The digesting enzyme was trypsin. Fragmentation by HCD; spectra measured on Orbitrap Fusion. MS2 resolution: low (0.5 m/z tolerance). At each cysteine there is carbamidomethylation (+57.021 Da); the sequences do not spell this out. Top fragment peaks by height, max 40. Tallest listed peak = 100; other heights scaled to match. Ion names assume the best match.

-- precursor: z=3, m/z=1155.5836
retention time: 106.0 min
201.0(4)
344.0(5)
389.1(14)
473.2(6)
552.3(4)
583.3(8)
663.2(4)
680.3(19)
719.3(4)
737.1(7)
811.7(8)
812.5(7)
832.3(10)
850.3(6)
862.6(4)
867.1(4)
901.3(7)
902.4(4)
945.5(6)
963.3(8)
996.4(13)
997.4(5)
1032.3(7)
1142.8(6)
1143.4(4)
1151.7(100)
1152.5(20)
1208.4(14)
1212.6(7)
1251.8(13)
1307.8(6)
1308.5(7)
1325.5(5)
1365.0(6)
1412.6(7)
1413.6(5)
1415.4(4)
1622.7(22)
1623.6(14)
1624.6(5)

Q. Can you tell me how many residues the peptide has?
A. Its length is 30 residues.

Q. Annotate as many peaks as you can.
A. [(583.3, "y5"), (996.4, "y9"), (1212.6, "y11 +TD"), (1325.5, "y12 +L"), (663.2, "y12 2+"), (1412.6, "y13 +S"), (1622.7, "y15 +PI"), (811.7, "y15 2+"), (1151.7, "y20 2+"), (1208.4, "y21 2+ +I"), (1251.8, "y22 2+ +S"), (1415.4, "y25 2+ +TLL"), (344.0, "b3 +DLD"), (473.2, "b4 +E"), (737.1, "b6 +YT"), (850.3, "b7 +L"), (963.3, "b8 +L"), (680.3, "y6-H2O"), (719.3, "b6-H2O"), (832.3, "b7-H2O"), (945.5, "b8-H2O"), (1032.3, "b9-H2O"), (201.0, "a2"), (997.4, "y9 isotope"), (1413.6, "y13 isotope"), (1623.6, "y15 isotope")]

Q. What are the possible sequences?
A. DLDEYTLLSIPYQYQPISLTDGQLDSHALR (0.99)

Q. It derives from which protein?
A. Outer membrane efflux protein (HMPREF0389_01547, D6GTV8), residues 198 to 227.

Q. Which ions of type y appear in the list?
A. y5, y9, y11, y12, y13, y15, y20, y21, y22 and y25.